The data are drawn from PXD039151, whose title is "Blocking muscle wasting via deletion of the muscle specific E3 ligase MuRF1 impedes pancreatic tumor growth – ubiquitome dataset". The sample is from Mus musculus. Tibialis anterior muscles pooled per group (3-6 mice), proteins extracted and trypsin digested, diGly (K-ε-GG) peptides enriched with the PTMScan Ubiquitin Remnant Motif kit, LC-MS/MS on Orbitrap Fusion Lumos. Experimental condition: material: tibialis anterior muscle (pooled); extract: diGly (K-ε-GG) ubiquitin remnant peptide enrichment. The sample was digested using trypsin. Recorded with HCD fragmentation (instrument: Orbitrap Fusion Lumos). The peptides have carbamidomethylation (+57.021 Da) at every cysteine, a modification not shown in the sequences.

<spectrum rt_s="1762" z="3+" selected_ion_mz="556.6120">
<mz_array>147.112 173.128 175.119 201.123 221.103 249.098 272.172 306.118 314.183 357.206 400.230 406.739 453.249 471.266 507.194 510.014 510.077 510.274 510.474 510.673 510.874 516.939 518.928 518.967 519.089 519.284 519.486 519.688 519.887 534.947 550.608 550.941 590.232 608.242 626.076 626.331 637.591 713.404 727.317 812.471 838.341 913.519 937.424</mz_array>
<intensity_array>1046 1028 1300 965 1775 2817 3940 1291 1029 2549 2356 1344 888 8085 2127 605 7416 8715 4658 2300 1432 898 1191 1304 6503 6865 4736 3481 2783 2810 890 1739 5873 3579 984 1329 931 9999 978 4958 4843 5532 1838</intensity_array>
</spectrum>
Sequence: [Gln->pyro-Glu]-QHGSNTFTVK[GG]AQPR
Posterior probability: 99%
Alternative assignments: -
Elemental formula: C71H110N24O23; Theoretical neutral mass: 1666.8176 Da; Share of listed intensity explained: 52%; Backbone bonds with an ion: 11 of 13; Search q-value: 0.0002; Taxon: Mus musculus
Interpreted peaks: internal TV-CO 173.128 | y1 175.119 | internal TV 201.123 | a2 221.103 | b2 249.098 | y2 272.172 | b3 306.118 | internal K[GG]A 314.183 | y5 2+ 357.206 | y3 400.230 | y6 2+ 406.739 | y4 471.266 | b5 507.194 | parent-H2O 3+ 550.608 | parent-NH3 3+ 550.941 | b6-H2O 590.232 | b6 608.242 | y5 713.404 | y6 812.471 | b8-H2O 838.341 | y7 913.519